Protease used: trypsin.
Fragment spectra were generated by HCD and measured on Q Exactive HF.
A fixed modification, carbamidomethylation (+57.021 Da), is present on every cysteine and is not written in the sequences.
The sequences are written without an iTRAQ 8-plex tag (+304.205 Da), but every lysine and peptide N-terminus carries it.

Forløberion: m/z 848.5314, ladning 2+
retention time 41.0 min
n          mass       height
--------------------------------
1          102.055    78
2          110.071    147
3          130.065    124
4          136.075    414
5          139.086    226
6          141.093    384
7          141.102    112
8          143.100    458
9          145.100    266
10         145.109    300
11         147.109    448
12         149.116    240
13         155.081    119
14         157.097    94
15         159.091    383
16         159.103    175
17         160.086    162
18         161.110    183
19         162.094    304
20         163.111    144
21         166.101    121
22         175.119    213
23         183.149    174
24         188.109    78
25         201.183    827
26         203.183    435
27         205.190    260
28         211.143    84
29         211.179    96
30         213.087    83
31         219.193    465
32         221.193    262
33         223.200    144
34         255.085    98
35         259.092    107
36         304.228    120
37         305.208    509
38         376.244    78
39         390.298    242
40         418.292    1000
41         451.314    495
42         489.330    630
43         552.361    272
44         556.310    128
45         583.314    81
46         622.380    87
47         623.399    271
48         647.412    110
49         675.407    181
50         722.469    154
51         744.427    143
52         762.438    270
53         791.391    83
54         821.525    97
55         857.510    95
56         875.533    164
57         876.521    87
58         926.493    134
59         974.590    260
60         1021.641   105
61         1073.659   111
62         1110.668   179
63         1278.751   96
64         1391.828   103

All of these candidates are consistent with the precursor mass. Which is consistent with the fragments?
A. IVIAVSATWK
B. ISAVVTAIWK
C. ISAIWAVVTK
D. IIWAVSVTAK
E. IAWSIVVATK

E
Matched b and y ions: 3 for A, 6 for B, 6 for C, 7 for D and 14 for E.

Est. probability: 0.99
Fragment assignments:
159.091: imm W
305.208: tag ion
390.298: a1
418.292: b1
451.314: y1
489.330: b2
552.361: y2
623.399: y3
647.412: a3
675.407: b3
722.469: y4
744.427: b4-H2O
762.438: b4
821.525: y5
857.510: b5-H2O
875.533: b5
974.590: b6
1021.641: y7
1073.659: b7
1278.751: y9